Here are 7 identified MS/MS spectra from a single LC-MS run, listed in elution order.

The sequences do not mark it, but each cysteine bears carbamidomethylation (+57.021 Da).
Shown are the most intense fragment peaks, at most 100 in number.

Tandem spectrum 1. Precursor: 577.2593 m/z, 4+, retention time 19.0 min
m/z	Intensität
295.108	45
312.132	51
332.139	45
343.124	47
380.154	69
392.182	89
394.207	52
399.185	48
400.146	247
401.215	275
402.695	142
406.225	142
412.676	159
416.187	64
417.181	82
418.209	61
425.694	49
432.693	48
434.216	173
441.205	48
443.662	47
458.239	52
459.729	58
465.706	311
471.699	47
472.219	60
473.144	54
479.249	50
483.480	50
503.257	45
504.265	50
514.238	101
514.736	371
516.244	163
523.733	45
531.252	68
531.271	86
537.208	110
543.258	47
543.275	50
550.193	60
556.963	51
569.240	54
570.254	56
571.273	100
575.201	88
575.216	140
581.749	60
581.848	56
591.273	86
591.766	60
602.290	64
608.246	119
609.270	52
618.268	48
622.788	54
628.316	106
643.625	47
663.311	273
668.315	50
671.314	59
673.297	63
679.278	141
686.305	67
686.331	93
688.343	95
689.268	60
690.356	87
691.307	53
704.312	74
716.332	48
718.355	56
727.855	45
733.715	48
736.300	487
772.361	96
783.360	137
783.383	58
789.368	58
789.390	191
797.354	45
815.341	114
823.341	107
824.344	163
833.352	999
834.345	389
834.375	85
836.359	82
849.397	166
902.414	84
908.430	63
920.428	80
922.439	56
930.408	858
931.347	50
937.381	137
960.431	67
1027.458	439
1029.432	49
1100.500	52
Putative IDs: {"SGSQMTNKPNYAPPPGAAHHDE": "90%"}
Peaks accounted for: b4-NH3+ at 343.124; internal PPGAA at 394.207; y3+ at 400.146; y8++ at 417.181; internal PGAAH at 434.216; y9++ at 465.706; y10++ at 514.238; b10-NH3++ at 514.736; internal PPGAAH at 531.271; y4+ at 537.208; internal PNYAP at 543.258; internal PGAAHH at 571.273; b6-NH3+ at 575.216; y5+ at 608.246; y6+ at 679.278; b7-NH3+ at 689.268; y7+ at 736.300; y8-H2O+ at 815.341; y8+ at 833.352; b8+ at 834.375; y16-NH3++ at 849.397; y17++ at 908.430; y9+ at 930.408; y10+ at 1027.458
Further peaks fit a co-eluting peptide: ESNCFDPER, 2+, precursor 577.23. Ions: y3+ at 401.215; y4+ at 516.244; y5+ at 663.311; y6+ at 823.341; y7+ at 937.381

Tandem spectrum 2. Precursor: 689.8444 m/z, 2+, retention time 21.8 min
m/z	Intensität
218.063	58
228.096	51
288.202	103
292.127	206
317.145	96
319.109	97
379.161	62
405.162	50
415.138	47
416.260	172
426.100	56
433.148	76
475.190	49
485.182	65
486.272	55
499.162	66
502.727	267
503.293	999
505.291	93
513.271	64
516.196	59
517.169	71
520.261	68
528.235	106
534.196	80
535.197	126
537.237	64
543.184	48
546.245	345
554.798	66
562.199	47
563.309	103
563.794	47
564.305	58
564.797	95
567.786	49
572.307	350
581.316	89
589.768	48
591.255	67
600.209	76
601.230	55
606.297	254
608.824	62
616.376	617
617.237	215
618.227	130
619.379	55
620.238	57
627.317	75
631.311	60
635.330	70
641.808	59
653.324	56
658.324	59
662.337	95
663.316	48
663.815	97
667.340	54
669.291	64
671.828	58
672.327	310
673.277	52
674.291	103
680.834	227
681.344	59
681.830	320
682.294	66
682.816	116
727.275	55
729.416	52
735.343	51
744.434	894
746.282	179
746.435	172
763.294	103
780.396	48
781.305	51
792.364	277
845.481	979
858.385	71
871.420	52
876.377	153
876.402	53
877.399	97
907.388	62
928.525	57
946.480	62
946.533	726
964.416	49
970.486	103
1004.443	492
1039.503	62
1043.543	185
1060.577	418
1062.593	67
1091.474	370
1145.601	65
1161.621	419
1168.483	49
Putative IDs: {"GCTNTTQISQIR": "99%"}
Peaks accounted for: b2+ at 218.063; y2+ at 288.202; internal TNT at 317.145; b3+ at 319.109; b4-H2O+ at 415.138; y3+ at 416.260; b4+ at 433.148; y4-NH3+ at 486.272; y4+ at 503.293; b5-NH3+ at 517.169; b5+ at 534.196; y10-H2O++ at 572.307; y10++ at 581.316; y5+ at 616.376; b6-H2O+ at 617.237; p-H2O++ at 680.834; y6+ at 744.434; b7-NH3+ at 746.282; b7+ at 763.294; y7+ at 845.481; b8-H2O+ at 858.385; b8+ at 876.377; y8-H2O+ at 928.525; y8+ at 946.533; y9-NH3+ at 1043.543; y9+ at 1060.577; b10+ at 1091.474; y10+ at 1161.621

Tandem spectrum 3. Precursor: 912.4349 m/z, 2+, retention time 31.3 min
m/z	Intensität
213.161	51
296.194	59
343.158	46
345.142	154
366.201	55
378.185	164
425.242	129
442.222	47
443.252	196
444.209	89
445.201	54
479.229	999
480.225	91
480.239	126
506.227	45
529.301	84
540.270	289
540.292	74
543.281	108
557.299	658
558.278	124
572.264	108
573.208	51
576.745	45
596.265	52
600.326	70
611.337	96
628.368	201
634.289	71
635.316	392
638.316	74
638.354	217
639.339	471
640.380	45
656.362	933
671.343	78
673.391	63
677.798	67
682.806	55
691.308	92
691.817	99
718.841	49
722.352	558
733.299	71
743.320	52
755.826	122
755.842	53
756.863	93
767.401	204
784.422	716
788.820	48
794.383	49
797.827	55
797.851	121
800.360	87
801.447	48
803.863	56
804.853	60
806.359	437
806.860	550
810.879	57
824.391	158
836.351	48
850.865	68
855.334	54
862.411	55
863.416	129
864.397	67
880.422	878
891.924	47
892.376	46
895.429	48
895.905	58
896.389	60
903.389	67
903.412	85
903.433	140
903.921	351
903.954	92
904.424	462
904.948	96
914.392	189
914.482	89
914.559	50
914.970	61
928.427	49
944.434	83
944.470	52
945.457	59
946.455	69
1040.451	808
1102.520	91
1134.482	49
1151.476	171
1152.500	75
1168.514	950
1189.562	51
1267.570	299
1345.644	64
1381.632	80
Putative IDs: {"VITENVQCGTSGVTCAK": "99%"}
Peaks accounted for: b2+ at 213.161; b3-H2O+ at 296.194; internal TEN at 345.142; y3+ at 378.185; b4-H2O+ at 425.242; b4+ at 443.252; internal TENV at 444.209; y4+ at 479.229; a5+ at 529.301; b5-NH3+ at 540.270; b5+ at 557.299; a6+ at 628.368; y12++ at 634.289; y6+ at 635.316; b6-H2O+ at 638.354; b6-NH3+ at 639.339; b6+ at 656.362; y13-NH3++ at 682.806; y13++ at 691.308; y7+ at 722.352; y14++ at 755.842; b7-NH3+ at 767.401; b7+ at 784.422; y15-NH3++ at 797.851; y15++ at 806.359; y15++ 13C at 806.860; y9-H2O+ at 862.411; y9+ at 880.422; p-H2O++ at 903.433; p-NH3++ at 903.921; p-NH3++ 13C at 904.424; b8+ at 944.434; y10+ at 1040.451; b10+ at 1102.520; y11-NH3+ at 1151.476; y11+ at 1168.514; b11+ at 1189.562; y12+ at 1267.570; b13+ at 1345.644; y13+ at 1381.632

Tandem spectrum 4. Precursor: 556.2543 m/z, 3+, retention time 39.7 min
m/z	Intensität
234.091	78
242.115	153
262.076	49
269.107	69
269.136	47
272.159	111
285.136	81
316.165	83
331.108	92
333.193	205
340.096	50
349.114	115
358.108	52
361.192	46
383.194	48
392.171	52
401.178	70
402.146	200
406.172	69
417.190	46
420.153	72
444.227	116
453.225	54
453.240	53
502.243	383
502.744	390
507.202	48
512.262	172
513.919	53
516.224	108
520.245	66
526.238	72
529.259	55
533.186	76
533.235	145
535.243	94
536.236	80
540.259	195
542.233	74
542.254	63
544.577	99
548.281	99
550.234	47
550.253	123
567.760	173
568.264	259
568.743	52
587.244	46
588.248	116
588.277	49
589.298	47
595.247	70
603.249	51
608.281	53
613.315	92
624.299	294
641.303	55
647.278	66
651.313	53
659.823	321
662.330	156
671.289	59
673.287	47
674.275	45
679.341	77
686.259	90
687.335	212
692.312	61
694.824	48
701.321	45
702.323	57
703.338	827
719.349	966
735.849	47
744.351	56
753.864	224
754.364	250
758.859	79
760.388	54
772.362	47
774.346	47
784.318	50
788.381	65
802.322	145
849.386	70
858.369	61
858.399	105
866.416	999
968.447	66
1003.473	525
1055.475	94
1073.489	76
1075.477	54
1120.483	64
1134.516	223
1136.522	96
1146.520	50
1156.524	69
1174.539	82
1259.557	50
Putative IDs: {"CTSAIMHFGNSQWK": "99%"}
Peaks accounted for: a2+ at 234.091; internal MH at 269.107; internal SAI at 272.159; internal HF at 285.136; y2-NH3+ at 316.165; b3-H2O+ at 331.108; y2+ at 333.193; b3+ at 349.114; b7-H2O++ at 392.171; b7++ at 401.178; b4-H2O+ at 402.146; internal FGNS at 406.172; b4+ at 420.153; y3-NH3+ at 444.227; internal AIMH at 453.225; y8++ at 502.243; y8++ 13C at 502.744; internal NSQW at 516.224; internal IMHF at 529.259; b5+ at 533.235; y4+ at 548.281; p-H2O+++ at 550.253; y9++ at 567.760; b11-NH3++ at 595.247; y10++ at 624.299; y11-NH3++ at 651.313; y11++ at 659.823; y5+ at 662.330; y12-NH3++ at 694.824; y6-NH3+ at 702.323; y12++ at 703.338; y6+ at 719.349; y13++ at 753.864; y13++ 13C at 754.364; y7-NH3+ at 849.386; y7+ at 866.416; y8+ at 1003.473; y9+ at 1134.516

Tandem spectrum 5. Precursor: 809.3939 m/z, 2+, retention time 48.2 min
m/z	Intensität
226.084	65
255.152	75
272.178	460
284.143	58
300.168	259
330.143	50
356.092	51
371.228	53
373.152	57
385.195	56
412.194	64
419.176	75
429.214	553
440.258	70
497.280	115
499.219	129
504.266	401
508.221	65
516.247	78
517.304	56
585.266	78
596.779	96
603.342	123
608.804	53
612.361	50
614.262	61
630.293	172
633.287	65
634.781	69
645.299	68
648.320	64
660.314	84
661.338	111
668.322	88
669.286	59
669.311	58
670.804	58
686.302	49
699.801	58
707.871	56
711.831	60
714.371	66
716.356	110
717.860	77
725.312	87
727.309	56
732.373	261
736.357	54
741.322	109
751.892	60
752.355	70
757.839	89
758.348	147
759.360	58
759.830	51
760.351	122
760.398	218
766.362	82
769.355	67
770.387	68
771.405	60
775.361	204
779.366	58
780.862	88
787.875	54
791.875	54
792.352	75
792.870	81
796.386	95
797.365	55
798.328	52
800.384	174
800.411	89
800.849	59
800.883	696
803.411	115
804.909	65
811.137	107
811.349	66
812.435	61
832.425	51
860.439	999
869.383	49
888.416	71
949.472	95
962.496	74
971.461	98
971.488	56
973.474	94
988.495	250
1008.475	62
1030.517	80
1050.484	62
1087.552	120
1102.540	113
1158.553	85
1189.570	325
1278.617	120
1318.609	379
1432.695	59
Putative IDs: {"WLESNQGAEVDELK": "99%"}
Peaks accounted for: a2+ at 272.178; b2+ at 300.168; internal SNQ at 330.143; y3-H2O+ at 371.228; b3+ at 429.214; y4+ at 504.266; b4+ at 516.247; y5+ at 603.342; b5+ at 630.293; y6-H2O+ at 714.371; y13++ at 716.356; y6+ at 732.373; b6-NH3+ at 741.322; b6+ at 758.348; b7-H2O+ at 797.365; p-H2O++ at 800.384; p-NH3++ at 800.883; y7+ at 803.411; y8+ at 860.439; b8-NH3+ at 869.383; y9-NH3+ at 971.461; y9+ at 988.495; y10+ at 1102.540; y11+ at 1189.570; y12+ at 1318.609

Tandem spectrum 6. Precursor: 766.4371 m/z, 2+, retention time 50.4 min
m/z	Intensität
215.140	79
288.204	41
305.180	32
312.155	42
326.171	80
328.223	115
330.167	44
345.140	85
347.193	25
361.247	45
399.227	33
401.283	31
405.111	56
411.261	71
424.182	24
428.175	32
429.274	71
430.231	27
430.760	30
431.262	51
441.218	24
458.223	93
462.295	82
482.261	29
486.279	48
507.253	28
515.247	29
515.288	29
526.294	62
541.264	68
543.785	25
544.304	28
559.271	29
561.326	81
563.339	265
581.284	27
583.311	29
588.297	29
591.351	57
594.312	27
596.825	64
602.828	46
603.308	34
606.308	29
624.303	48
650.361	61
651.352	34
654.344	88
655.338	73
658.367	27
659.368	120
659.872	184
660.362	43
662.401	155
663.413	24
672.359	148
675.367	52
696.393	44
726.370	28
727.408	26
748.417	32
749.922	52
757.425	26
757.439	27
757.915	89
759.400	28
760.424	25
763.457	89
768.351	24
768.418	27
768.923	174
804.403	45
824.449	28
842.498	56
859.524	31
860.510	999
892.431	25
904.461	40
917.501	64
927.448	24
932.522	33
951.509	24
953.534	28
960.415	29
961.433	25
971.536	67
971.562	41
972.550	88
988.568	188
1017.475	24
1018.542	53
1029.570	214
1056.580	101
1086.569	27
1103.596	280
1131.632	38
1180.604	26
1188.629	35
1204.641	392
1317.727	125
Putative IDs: {"TILTDQPTVTTTLK": "99%"}
Peaks accounted for: b2+ at 215.140; internal LTD-H2O at 312.155; b3+ at 328.223; internal LTD at 330.167; internal TDQ at 345.140; y3+ at 361.247; internal PTVT at 399.227; b4-H2O+ at 411.261; b4+ at 429.274; y8++ at 430.760; internal LTDQ at 458.223; y4+ at 462.295; y9-NH3++ at 486.279; b5-H2O+ at 526.294; y10-NH3++ at 543.785; b5+ at 544.304; y5+ at 563.339; y11-NH3++ at 594.312; y11++ at 602.828; y12-H2O++ at 650.361; b6-H2O+ at 654.344; b6-NH3+ at 655.338; y12++ at 659.368; y12++ 13C at 659.872; y6+ at 662.401; b6+ at 672.359; p-H2O++ at 757.425; p-NH3++ at 757.915; y7+ at 763.457; y8-H2O+ at 842.498; y8+ at 860.510; b9-H2O+ at 951.509; y9-NH3+ at 971.536; y9+ at 988.568; y10-NH3+ at 1086.569; y10+ at 1103.596; y11+ at 1204.641; y12+ at 1317.727

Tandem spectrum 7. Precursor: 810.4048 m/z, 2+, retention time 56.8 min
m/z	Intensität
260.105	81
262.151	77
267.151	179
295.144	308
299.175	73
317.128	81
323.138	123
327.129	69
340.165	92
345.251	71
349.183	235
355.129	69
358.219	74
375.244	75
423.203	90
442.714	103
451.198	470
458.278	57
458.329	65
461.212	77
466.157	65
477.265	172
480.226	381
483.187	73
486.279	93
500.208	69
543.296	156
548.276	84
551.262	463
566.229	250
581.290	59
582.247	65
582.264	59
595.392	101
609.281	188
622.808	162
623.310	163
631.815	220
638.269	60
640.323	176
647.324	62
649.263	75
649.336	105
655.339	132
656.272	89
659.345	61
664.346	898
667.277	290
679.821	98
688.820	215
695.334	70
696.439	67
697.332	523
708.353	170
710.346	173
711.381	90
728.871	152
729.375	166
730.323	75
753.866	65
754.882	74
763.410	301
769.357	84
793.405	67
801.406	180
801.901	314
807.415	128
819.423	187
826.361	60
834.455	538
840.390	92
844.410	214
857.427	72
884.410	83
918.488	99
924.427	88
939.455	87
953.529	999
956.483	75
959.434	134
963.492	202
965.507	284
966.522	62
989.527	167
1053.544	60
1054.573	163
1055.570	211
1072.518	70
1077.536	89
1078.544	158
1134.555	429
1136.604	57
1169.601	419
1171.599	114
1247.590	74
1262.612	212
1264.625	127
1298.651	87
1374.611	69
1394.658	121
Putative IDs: {"ILMQGNEAVLAMSSR": "90%"}
Peaks accounted for: internal MQ at 260.105; y2+ at 262.151; internal MQG at 317.128; y3+ at 349.183; b3+ at 358.219; a4+ at 458.278; y4+ at 480.226; b4+ at 486.279; b5+ at 543.296; y5+ at 551.262; y12-H2O++ at 622.808; y12-NH3++ at 623.310; y12++ at 631.815; b6-NH3+ at 640.323; y6-NH3+ at 647.324; y6+ at 664.346; y13-NH3++ at 688.820; y13++ at 697.332; y14++ at 753.866; y7+ at 763.410; b7-NH3+ at 769.357; p-H2O++ at 801.406; p-NH3++ at 801.901; y8+ at 834.455; b8-NH3+ at 840.390; b8+ at 857.427; b9-NH3+ at 939.455; b9+ at 956.483; y9+ at 963.492; y10+ at 1077.536; y11+ at 1134.555; y12+ at 1262.612

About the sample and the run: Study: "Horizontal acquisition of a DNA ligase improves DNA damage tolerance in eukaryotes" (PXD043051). Sample species: Adineta vaga. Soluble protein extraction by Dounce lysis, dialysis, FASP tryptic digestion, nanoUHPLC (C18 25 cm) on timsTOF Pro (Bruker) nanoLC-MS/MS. Recorded for this sample: material: whole animal soluble protein extract. The protease here was trypsin. MS/MS acquired on timsTOF Pro.